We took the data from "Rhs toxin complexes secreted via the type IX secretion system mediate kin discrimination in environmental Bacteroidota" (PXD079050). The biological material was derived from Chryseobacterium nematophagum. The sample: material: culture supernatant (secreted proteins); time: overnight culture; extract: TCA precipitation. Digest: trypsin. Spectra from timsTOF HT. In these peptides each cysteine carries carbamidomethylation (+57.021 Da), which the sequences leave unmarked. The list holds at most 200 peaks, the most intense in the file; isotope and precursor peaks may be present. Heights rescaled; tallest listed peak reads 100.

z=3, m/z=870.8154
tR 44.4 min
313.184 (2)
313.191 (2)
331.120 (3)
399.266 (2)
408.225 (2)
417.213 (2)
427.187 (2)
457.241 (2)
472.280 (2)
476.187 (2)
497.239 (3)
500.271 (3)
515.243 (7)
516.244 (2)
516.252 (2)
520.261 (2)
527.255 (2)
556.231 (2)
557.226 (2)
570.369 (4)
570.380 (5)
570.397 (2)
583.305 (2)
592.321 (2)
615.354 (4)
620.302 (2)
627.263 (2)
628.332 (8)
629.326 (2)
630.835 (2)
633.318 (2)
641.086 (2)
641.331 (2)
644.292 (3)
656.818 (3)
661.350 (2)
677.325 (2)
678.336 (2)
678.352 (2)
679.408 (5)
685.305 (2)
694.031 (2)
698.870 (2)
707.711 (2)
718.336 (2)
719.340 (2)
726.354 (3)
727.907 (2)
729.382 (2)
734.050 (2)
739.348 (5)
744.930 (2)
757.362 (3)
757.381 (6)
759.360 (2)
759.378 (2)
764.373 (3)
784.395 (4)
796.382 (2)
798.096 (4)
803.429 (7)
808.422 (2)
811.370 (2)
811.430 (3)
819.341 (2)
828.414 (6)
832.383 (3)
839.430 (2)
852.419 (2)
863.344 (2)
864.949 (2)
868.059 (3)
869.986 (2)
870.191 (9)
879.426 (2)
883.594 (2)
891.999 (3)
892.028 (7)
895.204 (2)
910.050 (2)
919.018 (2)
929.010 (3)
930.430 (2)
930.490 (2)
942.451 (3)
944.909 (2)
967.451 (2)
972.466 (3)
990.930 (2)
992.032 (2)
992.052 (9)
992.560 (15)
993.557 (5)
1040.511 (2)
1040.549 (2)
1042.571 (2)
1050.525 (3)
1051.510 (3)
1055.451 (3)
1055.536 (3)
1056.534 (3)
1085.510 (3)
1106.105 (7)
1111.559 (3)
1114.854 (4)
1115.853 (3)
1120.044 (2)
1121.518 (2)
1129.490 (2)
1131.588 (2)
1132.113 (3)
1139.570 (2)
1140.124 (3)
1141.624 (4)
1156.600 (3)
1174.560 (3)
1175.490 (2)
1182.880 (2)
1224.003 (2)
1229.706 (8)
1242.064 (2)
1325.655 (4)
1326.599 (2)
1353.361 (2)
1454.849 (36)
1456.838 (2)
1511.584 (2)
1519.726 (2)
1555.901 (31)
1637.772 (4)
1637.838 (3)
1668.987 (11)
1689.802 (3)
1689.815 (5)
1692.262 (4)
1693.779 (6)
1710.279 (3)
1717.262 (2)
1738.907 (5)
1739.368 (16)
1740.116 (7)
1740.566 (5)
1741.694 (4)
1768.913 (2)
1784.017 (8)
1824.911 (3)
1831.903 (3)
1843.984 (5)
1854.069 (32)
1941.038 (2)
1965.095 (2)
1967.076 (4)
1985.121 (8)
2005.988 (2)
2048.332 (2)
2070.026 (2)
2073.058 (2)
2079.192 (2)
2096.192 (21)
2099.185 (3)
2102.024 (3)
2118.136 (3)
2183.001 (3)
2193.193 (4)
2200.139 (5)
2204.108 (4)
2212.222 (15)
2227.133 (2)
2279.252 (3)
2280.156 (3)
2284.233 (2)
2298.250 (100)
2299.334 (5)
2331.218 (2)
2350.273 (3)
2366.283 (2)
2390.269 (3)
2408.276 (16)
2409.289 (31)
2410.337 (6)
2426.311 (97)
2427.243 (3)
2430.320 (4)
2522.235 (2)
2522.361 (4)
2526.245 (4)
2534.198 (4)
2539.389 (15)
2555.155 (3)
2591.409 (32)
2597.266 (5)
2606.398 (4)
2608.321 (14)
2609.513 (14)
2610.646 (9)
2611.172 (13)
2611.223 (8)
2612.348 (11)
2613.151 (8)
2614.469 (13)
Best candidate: ALQSDLEANLTPKPNSTFLGLRPK (confidence 0.99)
PTMs: none
Precursor mass error: +2.6 ppm
Share of listed intensity explained: 47%
Cleavages seen: 14 of 23
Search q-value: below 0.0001
Identified fragments:
313.191 → b3
497.239 → b5-H2O
515.243 → b5
516.244 → b5 M+1
570.369 → y5
615.354 → y11++
628.332 → b6
679.408 → y12++
729.382 → a7
757.381 → b7
828.414 → b8
892.028 → y16++
919.018 → y17-NH3++
942.451 → b9
992.052 → y18++
992.560 → y18++ M+1
1040.549 → b20-H2O++
1055.536 → b10
1056.534 → b10 M+1
1106.105 → b21++
1139.570 → b11-NH3
1156.600 → b11
1229.706 → y11
1454.849 → y13
1555.901 → y14
1668.987 → y15
1854.069 → y17
1965.095 → y18-H2O
2079.192 → y19-NH3
2096.192 → y19
2193.193 → b21-H2O
2298.250 → y21
2350.273 → b22-NH3
2408.276 → y22-H2O
2409.289 → y22-NH3
2426.311 → y22
2522.361 → y23-NH3
2539.389 → y23